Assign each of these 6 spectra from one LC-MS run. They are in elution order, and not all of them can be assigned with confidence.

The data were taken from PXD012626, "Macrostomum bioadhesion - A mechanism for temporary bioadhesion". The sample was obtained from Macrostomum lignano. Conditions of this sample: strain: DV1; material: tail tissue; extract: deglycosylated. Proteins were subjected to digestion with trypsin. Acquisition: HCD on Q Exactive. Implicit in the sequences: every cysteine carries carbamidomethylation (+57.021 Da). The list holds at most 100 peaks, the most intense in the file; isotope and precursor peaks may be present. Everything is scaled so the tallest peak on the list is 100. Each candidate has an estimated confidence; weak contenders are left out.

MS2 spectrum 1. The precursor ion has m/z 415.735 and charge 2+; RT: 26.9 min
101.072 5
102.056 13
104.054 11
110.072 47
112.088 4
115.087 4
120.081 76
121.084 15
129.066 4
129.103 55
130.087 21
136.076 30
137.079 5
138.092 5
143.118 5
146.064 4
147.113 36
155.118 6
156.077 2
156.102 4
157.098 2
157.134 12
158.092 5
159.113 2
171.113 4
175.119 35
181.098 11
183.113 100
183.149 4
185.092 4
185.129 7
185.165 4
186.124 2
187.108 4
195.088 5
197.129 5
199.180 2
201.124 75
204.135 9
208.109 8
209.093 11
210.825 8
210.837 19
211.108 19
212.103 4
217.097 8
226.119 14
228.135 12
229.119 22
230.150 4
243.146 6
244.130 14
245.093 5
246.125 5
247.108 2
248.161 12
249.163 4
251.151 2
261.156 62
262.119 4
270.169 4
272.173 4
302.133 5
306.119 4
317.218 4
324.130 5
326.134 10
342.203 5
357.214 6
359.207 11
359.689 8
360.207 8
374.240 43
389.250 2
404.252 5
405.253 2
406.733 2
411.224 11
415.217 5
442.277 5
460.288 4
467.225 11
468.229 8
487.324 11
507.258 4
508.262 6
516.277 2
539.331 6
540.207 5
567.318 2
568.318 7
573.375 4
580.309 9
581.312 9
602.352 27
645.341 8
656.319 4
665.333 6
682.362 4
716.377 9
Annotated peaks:
- y1 +K, 147.113
- y2 +N, 261.156
- y3 +I, 374.240
- y4 +I, 487.324
- y5 +D, 602.352
- b2 +EV, 229.119
- y1-H2O, 129.103
- y1-NH3, 130.087
- y2-H2O, 243.146
- y2-NH3, 244.130
- y3-NH3, 357.214
- b2-H2O, 211.108
- b3-H2O, 326.134
- a1, 102.056
- a2, 201.124
- precursor-H2O++, 406.733
- internal-DII, 342.203
Top candidate: EVDIINK
P(correct): 0.90
Matched intensity: 36%

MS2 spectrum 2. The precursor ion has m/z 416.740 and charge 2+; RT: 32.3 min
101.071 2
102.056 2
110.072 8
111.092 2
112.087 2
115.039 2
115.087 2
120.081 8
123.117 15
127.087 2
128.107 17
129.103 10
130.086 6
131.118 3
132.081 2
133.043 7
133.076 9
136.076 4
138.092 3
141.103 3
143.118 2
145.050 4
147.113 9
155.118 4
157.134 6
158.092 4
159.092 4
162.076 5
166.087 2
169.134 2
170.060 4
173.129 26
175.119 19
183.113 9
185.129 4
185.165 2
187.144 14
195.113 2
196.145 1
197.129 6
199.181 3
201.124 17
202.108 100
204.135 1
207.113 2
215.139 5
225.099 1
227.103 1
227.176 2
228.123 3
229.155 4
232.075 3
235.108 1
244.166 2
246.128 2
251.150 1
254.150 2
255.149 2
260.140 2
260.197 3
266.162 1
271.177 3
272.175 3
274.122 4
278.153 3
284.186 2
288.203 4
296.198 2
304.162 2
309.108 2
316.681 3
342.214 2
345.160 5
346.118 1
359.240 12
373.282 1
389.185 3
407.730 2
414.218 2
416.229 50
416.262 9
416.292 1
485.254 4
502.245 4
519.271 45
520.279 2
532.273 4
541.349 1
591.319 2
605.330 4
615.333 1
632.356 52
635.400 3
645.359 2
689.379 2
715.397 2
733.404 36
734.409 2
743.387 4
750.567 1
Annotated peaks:
- y1 +R, 175.119
- y2 +L, 288.203
- y3 +A, 359.240
- y4 +C, 519.271
- y4++, 260.140
- y5 +L, 632.356
- y5++, 316.681
- y6 +T, 733.404
- b2 +VT, 201.124
- y1-NH3, 158.092
- y2-NH3, 271.177
- y3-NH3, 342.214
- y4-NH3, 502.245
- y5-NH3, 615.333
- y6-H2O, 715.397
- b2-H2O, 183.113
- b3-H2O, 296.198
- a2, 173.129
- precursor-H2O++, 407.730
- internal-LCA, 345.160
- imm. R-NH3, 112.087
- imm. C(cam), 133.043
- y4 iso1, 520.279
- y6 iso1, 734.409
Top candidate: VTLCALR
P(correct): 0.95
Matched intensity: 38%

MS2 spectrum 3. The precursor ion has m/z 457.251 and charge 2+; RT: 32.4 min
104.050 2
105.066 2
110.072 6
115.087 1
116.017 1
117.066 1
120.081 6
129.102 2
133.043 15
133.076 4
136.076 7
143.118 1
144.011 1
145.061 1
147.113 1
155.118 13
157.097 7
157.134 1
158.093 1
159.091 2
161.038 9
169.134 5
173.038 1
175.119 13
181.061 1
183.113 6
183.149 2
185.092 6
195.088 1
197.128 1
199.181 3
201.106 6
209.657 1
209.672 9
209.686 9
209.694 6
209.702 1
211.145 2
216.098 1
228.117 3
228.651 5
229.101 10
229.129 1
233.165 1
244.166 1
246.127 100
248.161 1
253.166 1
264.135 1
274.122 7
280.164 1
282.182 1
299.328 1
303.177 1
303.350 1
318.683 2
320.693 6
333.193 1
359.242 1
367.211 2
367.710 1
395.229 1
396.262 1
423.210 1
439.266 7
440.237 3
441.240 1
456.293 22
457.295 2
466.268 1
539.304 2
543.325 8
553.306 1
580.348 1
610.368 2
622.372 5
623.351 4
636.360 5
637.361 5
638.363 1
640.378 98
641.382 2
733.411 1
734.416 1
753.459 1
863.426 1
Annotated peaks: -
Top candidate: no confident match

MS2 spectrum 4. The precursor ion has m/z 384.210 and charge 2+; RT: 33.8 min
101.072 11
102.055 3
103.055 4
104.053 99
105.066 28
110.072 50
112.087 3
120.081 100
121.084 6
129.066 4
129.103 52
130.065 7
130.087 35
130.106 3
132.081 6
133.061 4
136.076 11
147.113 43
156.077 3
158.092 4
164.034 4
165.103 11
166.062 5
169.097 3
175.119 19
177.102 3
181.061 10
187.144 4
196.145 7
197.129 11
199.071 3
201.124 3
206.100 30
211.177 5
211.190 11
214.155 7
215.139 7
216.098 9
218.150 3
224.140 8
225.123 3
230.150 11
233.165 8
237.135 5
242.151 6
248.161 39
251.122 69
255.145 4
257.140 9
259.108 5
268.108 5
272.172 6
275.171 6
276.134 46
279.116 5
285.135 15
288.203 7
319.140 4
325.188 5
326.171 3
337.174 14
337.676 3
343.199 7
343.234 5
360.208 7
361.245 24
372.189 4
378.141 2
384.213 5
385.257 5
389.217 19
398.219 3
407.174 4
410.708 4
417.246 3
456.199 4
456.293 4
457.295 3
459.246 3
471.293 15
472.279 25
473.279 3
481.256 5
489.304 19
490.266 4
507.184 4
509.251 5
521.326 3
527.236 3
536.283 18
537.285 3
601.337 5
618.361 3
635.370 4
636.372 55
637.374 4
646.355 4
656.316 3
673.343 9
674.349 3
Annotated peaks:
- y1 +K, 147.113
- y2 +T, 248.161
- y3 +I, 361.245
- y5 +GA, 489.304
- y6 +F, 636.372
- b2 +MF, 279.116
- b4 +GA, 407.174
- y1-H2O, 129.103
- y1-NH3, 130.087
- y2-H2O, 230.150
- y3-H2O, 343.234
- y5-H2O, 471.293
- y5-NH3, 472.279
- y6-H2O, 618.361
- a2, 251.122
- precursor++, 384.213
- internal-GA-CO, 101.072
- internal-GA, 129.066
- internal-IT-CO, 187.144
- internal-IT-H2O, 197.129
- internal-IT, 215.139
- internal-GAI, 242.151
- internal-FGA, 276.134
- internal-GAIT, 343.199
- internal-FGAI, 389.217
- imm. M, 104.053
- imm. F, 120.081
- imm. F iso1, 121.084
- y1-H2O iso1, 130.106
- y5-NH3 iso1, 473.279
- y6 iso1, 637.374
Top candidate: MFGAITK
P(correct): 0.75
Also possible: something else (0.25)

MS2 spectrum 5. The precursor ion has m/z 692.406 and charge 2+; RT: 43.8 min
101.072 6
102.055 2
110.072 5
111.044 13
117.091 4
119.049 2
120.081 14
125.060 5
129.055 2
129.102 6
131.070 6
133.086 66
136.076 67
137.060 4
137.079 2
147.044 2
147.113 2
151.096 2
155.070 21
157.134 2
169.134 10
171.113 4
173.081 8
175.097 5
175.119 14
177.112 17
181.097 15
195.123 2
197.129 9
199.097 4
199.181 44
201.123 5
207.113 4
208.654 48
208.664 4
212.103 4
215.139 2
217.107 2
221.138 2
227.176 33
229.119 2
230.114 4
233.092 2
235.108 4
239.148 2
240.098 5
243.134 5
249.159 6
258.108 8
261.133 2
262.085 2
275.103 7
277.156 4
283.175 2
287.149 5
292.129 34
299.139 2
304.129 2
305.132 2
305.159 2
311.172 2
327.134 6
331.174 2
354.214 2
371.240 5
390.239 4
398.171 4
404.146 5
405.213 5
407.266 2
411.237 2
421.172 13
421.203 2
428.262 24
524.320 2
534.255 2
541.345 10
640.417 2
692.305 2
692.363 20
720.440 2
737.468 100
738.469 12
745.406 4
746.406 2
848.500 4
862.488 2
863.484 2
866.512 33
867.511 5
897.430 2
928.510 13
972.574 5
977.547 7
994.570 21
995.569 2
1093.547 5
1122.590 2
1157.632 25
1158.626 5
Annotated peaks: -
Top candidate: unassigned

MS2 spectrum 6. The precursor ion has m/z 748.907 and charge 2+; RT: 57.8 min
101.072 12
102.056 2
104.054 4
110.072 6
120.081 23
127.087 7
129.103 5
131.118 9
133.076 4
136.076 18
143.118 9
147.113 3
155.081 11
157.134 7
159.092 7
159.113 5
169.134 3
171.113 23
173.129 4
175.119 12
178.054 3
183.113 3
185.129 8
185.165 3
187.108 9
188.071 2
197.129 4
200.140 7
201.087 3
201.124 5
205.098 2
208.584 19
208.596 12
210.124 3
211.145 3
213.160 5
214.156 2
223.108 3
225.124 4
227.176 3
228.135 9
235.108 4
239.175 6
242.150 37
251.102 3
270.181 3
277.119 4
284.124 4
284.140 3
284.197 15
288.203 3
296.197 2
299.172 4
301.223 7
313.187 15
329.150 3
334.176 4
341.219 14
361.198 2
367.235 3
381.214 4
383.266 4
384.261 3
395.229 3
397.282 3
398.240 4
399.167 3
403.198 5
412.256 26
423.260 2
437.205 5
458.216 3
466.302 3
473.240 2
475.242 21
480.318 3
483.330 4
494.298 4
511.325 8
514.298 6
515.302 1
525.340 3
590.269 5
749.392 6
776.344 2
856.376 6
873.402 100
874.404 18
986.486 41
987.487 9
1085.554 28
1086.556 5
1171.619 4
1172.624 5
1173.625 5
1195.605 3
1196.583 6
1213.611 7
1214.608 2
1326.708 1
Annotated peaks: -
Top candidate: unidentified